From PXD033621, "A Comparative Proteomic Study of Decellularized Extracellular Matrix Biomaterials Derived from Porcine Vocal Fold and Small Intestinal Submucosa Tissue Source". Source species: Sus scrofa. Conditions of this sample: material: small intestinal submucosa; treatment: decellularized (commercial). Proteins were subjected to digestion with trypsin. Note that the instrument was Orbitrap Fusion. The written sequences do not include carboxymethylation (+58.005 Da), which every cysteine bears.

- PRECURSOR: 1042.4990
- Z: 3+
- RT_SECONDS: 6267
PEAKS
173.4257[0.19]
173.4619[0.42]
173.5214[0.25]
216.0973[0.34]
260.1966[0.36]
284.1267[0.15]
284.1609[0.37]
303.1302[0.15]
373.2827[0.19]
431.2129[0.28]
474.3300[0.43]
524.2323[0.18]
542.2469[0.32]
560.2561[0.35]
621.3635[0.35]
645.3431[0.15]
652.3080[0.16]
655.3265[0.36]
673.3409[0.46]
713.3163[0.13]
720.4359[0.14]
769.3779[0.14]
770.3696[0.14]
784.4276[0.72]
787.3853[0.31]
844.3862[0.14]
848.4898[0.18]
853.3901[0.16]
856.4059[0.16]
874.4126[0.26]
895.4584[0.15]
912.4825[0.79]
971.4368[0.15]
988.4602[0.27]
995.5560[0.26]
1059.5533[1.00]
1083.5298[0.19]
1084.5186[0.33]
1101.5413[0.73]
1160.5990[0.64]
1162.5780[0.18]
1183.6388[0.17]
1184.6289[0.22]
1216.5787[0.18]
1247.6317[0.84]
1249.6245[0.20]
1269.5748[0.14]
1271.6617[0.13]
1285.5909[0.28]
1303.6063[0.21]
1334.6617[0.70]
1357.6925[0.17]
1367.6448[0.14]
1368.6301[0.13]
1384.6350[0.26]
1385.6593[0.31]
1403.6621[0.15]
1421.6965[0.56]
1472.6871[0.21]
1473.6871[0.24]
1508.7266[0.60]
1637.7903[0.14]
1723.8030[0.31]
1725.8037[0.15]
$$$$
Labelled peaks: 1059.5533 = y8, 1247.6317 = y10, 912.4825 = y7, 1101.5413 = b10, 784.4276 = y6, 1334.6617 = y11, 1160.5990 = y9, 1508.7266 = y13, 1421.6965 = y12, 673.3409 = b6, 474.3300 = y4, 284.1609 = b3-H2O, 260.1966 = y2, 655.3265 = b6-H2O, 560.2561 = b5, 621.3635 = y5, 216.0973 = internal SQ, 1084.5186 = b10-NH3, 542.2469 = b5-H2O, 787.3853 = b7, 1723.8030 = y15, 431.2129 = b4, 1285.5909 = b12-H2O, 988.4602 = b9, 995.5560 = y8-CH4SO, 874.4126 = b8, 1473.6871 = b14-NH3+i, 1472.6871 = b14-NH3, 1303.6063 = b12, 1083.5298 = b10-H2O, 373.2827 = y3, 1216.5787 = b11, 848.4898 = y7-CH4SO, 1183.6388 = y10-CH4SO, 1357.6925 = y12-CH4SO, 856.4059 = b8-H2O, 303.1302 = internal SQS, 895.4584 = y7-NH3, 971.4368 = b9-NH3, 645.3431 = a6, 769.3779 = b7-H2O
Rank 1: TSIEELNSNIDSVSQSSSSTFQYM(+15.99)TLLK
Confidence: confident, 99%
Molecular formula: C132H213N33O52S
Calculated mass: 3124.4758 Da
Error: -0.2 ppm
Matched intensity: 78%
Backbone bonds with an ion: 22 of 27
Observed mass: 3124.475 Da
Residues the ladder does not order: T1-E4, S14-Q15, L27-K28